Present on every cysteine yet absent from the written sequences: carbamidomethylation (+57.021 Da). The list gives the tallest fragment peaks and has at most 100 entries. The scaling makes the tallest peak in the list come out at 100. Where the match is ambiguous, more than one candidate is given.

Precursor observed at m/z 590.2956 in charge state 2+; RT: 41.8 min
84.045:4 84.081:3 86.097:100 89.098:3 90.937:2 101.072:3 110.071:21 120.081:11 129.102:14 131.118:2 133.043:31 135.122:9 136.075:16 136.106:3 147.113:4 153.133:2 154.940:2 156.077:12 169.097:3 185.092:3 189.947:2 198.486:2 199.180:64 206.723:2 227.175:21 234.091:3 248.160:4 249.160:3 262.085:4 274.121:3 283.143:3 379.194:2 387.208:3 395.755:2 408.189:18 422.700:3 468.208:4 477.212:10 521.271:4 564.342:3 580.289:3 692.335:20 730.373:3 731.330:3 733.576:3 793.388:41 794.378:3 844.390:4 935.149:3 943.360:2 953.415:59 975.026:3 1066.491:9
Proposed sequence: ILCTGNLCTK
Match confidence: near certain
Alternative assignments: -
PTMs: only the fixed ones | Molecular formula: C48H86N14O16S2 | Monoisotopic mass: 1178.5788 Da | Matched intensity: 74% | Protein: Vacuolar protein sorting-associated protein 29 (VPS29, Q9UBQ0) | Precursor neutral mass: 1178.577 Da
What each peak is: Imm-K-NH3 84.081, Imm-L/I 86.097, y1-H2O 129.102, Imm-C(cam) 133.043, y1 147.113, a2 199.180, b2 227.175, int(CT-CO) 234.091, y2 248.160, int(CT) 262.085, int(LC) 274.121, b3 387.208, y3 408.189, y8-H2O++ 468.208, y8++ 477.212, y4 521.271, y6 692.335, y7 793.388, y8 953.415, y9 1066.491

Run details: Sampled organism(s): Homo sapiens. Experimental condition: strain: HCA2-hTert; material: primary fibroblasts; genotype: ATG7 knockout; treatment: heavy SILAC labeling (13C6 Arg, 13C6 Lys); time: 6 days of labeling; medium: SILAC MEM with 15% dialyzed FBS; setting: confluent quiescent culture. Which fragmentation method? HCD.